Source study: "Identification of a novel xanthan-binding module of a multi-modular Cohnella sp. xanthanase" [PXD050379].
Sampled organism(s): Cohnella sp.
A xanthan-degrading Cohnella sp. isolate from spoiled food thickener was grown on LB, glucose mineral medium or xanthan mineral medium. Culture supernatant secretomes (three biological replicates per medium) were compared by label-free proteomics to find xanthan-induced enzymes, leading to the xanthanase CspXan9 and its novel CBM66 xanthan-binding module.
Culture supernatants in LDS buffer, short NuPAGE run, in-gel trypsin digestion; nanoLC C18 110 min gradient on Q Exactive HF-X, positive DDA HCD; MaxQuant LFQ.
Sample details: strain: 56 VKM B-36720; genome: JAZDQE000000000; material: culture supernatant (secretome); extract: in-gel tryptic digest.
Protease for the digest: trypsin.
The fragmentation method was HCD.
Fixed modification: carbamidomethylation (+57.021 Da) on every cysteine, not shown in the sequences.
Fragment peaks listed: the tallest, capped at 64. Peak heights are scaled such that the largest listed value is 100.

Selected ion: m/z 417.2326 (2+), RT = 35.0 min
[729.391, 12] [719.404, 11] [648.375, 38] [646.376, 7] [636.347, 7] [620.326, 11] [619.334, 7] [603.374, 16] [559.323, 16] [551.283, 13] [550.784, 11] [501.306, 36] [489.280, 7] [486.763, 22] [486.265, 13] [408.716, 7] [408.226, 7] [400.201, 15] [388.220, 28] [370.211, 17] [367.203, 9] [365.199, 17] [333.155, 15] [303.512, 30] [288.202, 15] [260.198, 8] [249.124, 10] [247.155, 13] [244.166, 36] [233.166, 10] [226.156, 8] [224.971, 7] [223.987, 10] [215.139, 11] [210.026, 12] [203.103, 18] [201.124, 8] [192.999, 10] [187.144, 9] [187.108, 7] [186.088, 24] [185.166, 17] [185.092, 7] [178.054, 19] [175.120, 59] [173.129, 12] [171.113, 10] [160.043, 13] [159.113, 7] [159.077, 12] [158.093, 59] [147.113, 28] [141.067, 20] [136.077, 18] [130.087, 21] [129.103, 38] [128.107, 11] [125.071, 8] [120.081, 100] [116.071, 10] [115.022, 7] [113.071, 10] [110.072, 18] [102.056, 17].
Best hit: NAFIGSPK
Chance of being right: 99%
Formula: C38H60N10O11
Theoretical neutral mass: 832.4443 Da
Matched intensity: 43%
Cleavages seen: 6 of 7
Source protein: NAD kinase (nadK, A0ABT6TBL4)
Residues: 257-264
Marked peaks:
120.081  imm(F)
129.103  y1-H2O
130.087  y1-NH3
147.113  y1
158.093  a2
186.088  b2
226.156  y2-H2O
244.166  y2
333.155  b3
370.211  y4-H2O
388.220  y4
408.226  precursor-H2O(2+)
408.716  precursor-NH3(2+)
501.306  y5
648.375  y6
719.404  y7